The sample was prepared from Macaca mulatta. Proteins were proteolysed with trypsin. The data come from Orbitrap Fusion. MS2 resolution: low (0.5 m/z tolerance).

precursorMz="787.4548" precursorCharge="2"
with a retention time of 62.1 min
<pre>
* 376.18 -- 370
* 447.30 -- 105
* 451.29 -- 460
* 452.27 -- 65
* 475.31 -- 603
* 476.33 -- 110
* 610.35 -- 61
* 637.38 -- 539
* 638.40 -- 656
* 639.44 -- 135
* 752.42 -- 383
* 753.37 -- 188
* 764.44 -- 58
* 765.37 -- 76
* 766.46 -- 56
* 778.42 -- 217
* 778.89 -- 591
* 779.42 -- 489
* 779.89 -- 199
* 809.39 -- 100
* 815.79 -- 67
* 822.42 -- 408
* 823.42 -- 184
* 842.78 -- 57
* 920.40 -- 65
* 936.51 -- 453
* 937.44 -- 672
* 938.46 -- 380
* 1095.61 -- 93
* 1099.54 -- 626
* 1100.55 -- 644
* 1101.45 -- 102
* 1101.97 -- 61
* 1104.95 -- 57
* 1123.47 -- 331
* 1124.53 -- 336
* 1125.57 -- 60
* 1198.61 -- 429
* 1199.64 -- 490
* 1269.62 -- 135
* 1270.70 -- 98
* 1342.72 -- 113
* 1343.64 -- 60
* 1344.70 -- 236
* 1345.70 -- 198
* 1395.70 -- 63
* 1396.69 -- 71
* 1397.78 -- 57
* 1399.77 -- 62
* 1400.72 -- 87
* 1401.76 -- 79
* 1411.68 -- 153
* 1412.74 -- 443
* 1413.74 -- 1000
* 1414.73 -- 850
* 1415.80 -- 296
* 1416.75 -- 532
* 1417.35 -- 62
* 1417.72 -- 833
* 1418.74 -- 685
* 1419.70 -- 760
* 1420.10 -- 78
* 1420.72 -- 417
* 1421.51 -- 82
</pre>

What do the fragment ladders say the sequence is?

The precursor ion at m/z 787.4548 carries charge 2+, so its neutral mass is 1572.895 Da.

Series: y; read from: C-terminus; start: water plus a proton (19.018):
y1 451.29: +432.27 = K(+304.21)
y2 637.38: +186.09 = W
y3 765.37: +127.99 = Q
y4 822.42: +57.05 = G
y5 936.51: +114.09 = N
y6 1099.54: +163.03 = Y
y7 1198.61: +99.07 = V
Step from the final y ion to the whole peptide (MH+): 375.29 = A with the terminal +304.21

The b ions, taken from the N-terminus, build up from a proton (1.007):
b1 376.18: +375.17 = A with the terminal +304.21
b2 475.31: +99.13 = V
b3 638.40: +163.09 = Y
b4 752.42: +114.02 = N
b5 809.39: +56.97 = G
b6 937.44: +128.05 = Q
b7 1123.47: +186.03 = W
Remaining mass between the last b ion and MH+ - H2O: 432.42 = K(+304.21)

The spectrum is assigned to (tmtpro)-AVYNGQWK(tmtpro), calculated mass 1572.891 Da.

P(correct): 99%
Fragment matches: 451.29 y1, 637.38 y2, 765.37 y3, 822.42 y4, 936.51 y5, 1099.54 y6, 1198.61 y7, 376.18 b1, 475.31 b2, 638.40 b3, 752.42 b4, 809.39 b5, 937.44 b6, 1123.47 b7, 920.40 b6-NH3, 447.30 a2, 610.35 a3, 1095.61 a7, 778.42 precursor-H2O++, 779.42 precursor-NH3++, 452.27 y1 13C, 476.33 b2 13C, 639.44 b3 13C, 753.37 b4 13C, 823.42 y4 13C, 938.46 b6 13C